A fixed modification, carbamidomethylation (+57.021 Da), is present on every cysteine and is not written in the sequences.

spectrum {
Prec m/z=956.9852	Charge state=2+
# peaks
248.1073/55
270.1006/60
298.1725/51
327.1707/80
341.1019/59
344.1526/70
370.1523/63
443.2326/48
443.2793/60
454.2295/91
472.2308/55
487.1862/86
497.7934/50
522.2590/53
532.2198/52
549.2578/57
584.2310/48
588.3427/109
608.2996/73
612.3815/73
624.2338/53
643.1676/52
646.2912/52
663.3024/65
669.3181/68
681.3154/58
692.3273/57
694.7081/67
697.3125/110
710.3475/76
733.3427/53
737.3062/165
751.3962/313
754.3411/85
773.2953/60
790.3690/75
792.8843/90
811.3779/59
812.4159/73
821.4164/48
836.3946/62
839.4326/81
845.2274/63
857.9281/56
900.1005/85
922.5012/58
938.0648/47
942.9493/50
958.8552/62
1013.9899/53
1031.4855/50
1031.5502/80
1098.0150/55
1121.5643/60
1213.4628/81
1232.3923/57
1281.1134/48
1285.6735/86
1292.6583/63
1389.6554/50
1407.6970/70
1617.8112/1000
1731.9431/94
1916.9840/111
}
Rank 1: (pyro)-QAIPLDQNEGIYVQDVK (very likely)
PTMs: cyclisation to pyroglutamate on the N-terminus
Calculated monoisotopic mass: 1911.9578 Da
Bonds covered: 5 of 16
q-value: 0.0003
From protein: Major vault protein (Mvp, Q9EQK5)
Stretches of unproven order: Q1-I3, P4-L5, Q7-I11, V13-K17
Ion assignments:
588.3427  y5
751.3962  y6
1292.6583  y11
1407.6970  y12
1617.8112  y14
472.2308  y4-NH3
1389.6554  y12-H2O
1031.4855  b10-H2O
454.2295  internal-PLDQ

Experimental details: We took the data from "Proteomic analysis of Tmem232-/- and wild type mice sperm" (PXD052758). The specimen is from Mus musculus. The sample: material: sperm from caudal epididymis; time: 8 weeks old; multiplexed genotypes: Tmem232 knockout and wild type. The proteins underwent trypsin digestion. Analysis was carried out on timsTOF Pro. Fragment peaks have been charge-reduced to 1+ wherever their charge could be determined.